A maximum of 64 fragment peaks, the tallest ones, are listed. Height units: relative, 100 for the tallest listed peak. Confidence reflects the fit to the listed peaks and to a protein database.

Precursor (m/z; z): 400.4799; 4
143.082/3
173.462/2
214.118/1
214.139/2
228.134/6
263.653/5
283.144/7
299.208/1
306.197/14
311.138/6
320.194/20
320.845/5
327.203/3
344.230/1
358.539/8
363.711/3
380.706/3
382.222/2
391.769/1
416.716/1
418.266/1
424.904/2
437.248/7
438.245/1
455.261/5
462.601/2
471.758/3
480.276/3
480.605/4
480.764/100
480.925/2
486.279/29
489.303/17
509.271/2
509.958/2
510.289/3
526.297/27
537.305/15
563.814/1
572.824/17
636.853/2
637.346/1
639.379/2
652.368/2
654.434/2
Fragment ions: 380.706 [y6^2]; 437.248 [y7^2 +L]; 480.764 [y8^2 +S]; 320.845 [y8^3]; 537.305 [y9^2 +I]; 358.539 [y9^3]; 572.824 [y10^2 +A]; 382.222 [y10^3]; 636.853 [y11^2 +Q]; 424.904 [y11^3]; 462.601 [y12^3 +I]; 486.279 [y13^3 +A]; 509.958 [y14^3 +A]; 143.082 [b2 +AA]; 214.118 [b3 +A]; 327.203 [b4 +I]; 455.261 [b5 +Q]; 526.297 [b6 +A]; 639.379 [b7 +I]; 471.758 [y8-H2O^2]; 563.814 [y10-H2O^2]; 509.271 [b6-NH3]; 299.208 [a4]; 510.289 [y14^3 iso1]
Ranking:
- AAAIQAISLDADRRK | 99%
Precursor mass error: +0.3 ppm
Share of listed intensity explained: 71%
Protein: Semaphorin-7A (Sema7a, Q9QUR8)
Stretches of unproven order: D10-K15

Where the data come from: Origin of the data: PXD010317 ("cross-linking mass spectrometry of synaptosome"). The sample was prepared from Mus musculus. The sample: run type: fraction series; strain: C57BL/6; material: hippocampus; extract: synaptosome fraction; treatment: DSSO cross-linking; fraction: SCX fraction 18. Digestion protease: trypsin. How were the spectra acquired? On LTQ Orbitrap Elite, using CID.